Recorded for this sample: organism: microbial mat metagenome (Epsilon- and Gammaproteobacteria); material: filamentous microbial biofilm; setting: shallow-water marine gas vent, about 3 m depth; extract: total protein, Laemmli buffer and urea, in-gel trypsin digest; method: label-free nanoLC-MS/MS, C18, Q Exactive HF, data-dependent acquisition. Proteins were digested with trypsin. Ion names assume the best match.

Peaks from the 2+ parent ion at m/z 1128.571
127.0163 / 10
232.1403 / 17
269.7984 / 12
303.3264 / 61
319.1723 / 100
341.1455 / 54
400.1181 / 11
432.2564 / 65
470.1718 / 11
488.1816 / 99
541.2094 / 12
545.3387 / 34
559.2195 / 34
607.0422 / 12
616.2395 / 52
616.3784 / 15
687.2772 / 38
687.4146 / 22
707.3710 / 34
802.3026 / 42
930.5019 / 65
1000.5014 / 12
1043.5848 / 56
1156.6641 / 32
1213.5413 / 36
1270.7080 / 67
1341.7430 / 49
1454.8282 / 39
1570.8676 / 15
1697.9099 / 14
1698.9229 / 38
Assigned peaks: 232.1403: y2+ | 319.1723: y3+ | 432.2564: y4+ | 545.3387: y5+ | 616.3784: y6+ | 687.4146: y7+ | 930.5019: y9+ | 1043.5848: y10+ | 1156.6641: y11+ | 1270.7080: y12+ | 1341.7430: y13+ | 1454.8282: y14+ | 1697.9099: y17+ | 341.1455: b4+ | 488.1816: b5+ | 559.2195: b6+ | 616.2395: b7+ | 687.2772: b8+ | 802.3026: b9+ | 1213.5413: b13+ | 470.1718: b5-H2O+ | 541.2094: b6-H2O+
Putative peptide: [Gln->pyro-Glu]-QTAGM[Oxidation]AGADLANIINEAALLSGR (near certain)
PTMs: cyclisation to pyroglutamate on the N-terminus and oxidation on M5
Elemental formula: C94H158N28O34S
Theoretical neutral mass: 2255.1216 Da
Explained intensity: 82%
Bonds covered: 17 of 22
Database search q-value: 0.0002
Order not shown by the fragments: Q1-G4, N15-E16, G22-R23